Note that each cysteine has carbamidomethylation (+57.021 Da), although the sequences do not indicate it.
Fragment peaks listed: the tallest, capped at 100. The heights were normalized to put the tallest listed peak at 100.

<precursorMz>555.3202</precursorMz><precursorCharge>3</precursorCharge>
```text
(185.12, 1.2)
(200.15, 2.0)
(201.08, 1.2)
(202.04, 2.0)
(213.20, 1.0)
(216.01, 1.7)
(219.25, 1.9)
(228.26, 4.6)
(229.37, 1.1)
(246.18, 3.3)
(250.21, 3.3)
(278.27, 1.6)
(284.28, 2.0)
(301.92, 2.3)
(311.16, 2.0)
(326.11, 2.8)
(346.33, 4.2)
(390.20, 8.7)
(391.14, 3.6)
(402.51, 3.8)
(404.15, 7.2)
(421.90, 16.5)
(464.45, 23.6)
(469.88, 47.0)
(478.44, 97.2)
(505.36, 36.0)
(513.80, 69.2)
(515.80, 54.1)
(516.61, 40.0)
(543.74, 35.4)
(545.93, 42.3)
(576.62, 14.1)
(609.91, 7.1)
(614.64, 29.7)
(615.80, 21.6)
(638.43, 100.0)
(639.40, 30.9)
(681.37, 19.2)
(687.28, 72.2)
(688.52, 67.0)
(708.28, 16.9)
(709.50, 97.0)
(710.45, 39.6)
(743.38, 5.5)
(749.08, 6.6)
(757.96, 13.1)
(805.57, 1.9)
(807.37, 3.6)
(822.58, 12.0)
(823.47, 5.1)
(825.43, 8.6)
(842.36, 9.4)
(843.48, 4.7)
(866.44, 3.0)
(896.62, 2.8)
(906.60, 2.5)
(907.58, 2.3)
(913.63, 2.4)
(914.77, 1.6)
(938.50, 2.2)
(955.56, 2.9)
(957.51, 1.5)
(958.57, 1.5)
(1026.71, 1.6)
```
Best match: LK[Label:2H(4)]HEDTNLASSTIVK[Label:2H(4)]
Est. probability: 99%
Modified residues: a SILAC label on K2 and a SILAC label on K15
Share of listed intensity explained: 50%
Bonds covered: 7 of 14
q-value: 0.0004
Explained peaks: 638.43 = y6, 478.44 = b8 2+, 709.50 = y7, 513.80 = b9 2+, 710.45 = y7 isotope, 639.40 = y6 isotope, 464.45 = y4, 708.28 = b13 2+, 421.90 = b7 2+, 576.62 = y11 2+, 822.58 = y8, 842.36 = b7, 825.43 = b7-NH3, 823.47 = y8 isotope, 843.48 = b7 isotope, 228.26 = b2-H2O, 250.21 = y2, 246.18 = b2, 955.56 = b8, 938.50 = b8-NH3

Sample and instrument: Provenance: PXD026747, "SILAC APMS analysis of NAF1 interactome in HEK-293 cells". The origin of the sample is Homo sapiens. The sample: strain: Flp-In T-REx 293; material: cells; time: 3 h induction. The digest was prepared with trypsin. Tandem mass spectra were obtained on LTQ Orbitrap Elite. Fragment tolerance: 0.5 m/z.